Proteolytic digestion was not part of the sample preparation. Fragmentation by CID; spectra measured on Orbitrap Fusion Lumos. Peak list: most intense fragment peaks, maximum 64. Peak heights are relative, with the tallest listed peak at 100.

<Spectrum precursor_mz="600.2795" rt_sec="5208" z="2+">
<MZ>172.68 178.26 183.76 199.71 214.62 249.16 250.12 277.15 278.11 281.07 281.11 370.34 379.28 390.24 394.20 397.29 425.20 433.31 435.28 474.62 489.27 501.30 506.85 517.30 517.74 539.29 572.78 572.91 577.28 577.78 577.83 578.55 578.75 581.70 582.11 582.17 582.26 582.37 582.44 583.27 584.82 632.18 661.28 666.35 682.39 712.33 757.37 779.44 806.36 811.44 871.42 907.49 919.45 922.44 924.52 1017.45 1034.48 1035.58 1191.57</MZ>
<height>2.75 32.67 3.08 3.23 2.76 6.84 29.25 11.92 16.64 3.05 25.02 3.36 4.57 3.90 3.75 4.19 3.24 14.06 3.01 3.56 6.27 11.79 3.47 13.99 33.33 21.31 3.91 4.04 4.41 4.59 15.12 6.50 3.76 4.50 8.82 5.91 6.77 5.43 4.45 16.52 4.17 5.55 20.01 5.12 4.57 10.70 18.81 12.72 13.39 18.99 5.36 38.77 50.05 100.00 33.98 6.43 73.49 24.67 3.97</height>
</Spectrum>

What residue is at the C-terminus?
Residue: phenylalanine (F).

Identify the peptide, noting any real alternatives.
NYPHFFLDF
ID confidence: secure, 99%
Lower-ranked matches: none in contention

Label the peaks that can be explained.
281.11 y(2), 394.20 y(3), 922.44 y(7), 278.11 b(2), 806.36 b(6), 919.45 b(7), 1034.48 b(8), 517.74 b(8)²⁺, 1017.45 b(8)-NH3, 250.12 a(2), 757.37 PHFFLD internal
Looks chimeric with: LYLEFLQKF (2+, m/z 600.84): 277.15 b(2), 390.24 b(3), 666.35 b(5), 682.39 y(5), 779.44 b(6), 811.44 y(6), 907.49 b(7), 924.52 y(7)